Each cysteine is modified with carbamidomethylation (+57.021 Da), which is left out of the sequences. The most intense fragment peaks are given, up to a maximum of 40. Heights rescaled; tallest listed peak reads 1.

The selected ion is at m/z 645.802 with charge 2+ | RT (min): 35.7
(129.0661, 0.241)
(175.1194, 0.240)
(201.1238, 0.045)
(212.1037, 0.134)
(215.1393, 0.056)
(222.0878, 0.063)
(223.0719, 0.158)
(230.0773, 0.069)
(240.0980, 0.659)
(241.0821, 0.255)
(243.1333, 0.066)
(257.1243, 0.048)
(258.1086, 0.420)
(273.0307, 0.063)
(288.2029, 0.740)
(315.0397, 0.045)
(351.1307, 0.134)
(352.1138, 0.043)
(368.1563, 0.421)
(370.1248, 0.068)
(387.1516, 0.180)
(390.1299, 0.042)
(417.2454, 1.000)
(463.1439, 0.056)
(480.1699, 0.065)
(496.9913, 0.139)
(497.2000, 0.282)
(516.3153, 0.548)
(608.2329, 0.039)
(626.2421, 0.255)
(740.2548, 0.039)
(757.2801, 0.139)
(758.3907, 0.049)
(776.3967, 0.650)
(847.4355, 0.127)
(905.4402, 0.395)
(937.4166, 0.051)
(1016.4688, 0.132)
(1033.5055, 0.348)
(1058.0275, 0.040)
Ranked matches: {"EQQEEMVELR": "very high, 99%"}
Chemical formula: C52H87N15O21S | Taxon: Homo sapiens | Order not shown by the fragments: E1-Q2, E5-M6
Fragment matches:
(129.0661, 0.241) (unknown)
(175.1194, 0.240) (y1)
(201.1238, 0.045) (unknown)
(212.1037, 0.134) (unknown)
(215.1393, 0.056) (int. EL-CO)
(222.0878, 0.063) (unknown)
(223.0719, 0.158) (unknown)
(230.0773, 0.069) (unknown)
(240.0980, 0.659) (b2-H2O)
(241.0821, 0.255) (b2-NH3)
(243.1333, 0.066) (int. EL)
(257.1243, 0.048) (int. QQ)
(258.1086, 0.420) (b2)
(273.0307, 0.063) (unknown)
(288.2029, 0.740) (y2)
(315.0397, 0.045) (unknown)
(351.1307, 0.134) (unknown)
(352.1138, 0.043) (unknown)
(368.1563, 0.421) (b3-H2O)
(370.1248, 0.068) (unknown)
(387.1516, 0.180) (int. QEE)
(390.1299, 0.042) (int. EEM)
(417.2454, 1.000) (y3)
(463.1439, 0.056) (unknown)
(480.1699, 0.065) (unknown)
(496.9913, 0.139) (unknown)
(497.2000, 0.282) (b4-H2O)
(516.3153, 0.548) (y4)
(608.2329, 0.039) (unknown)
(626.2421, 0.255) (b5-H2O)
(740.2548, 0.039) (unknown)
(757.2801, 0.139) (b6-H2O)
(758.3907, 0.049) (y6-H2O)
(776.3967, 0.650) (y6)
(847.4355, 0.127) (unknown)
(905.4402, 0.395) (y7)
(937.4166, 0.051) (unknown)
(1016.4688, 0.132) (y8-NH3)
(1033.5055, 0.348) (y8)
(1058.0275, 0.040) (unknown)

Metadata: Organism of origin: Homo sapiens. The sample was digested using trypsin. Fragmentation = HCD.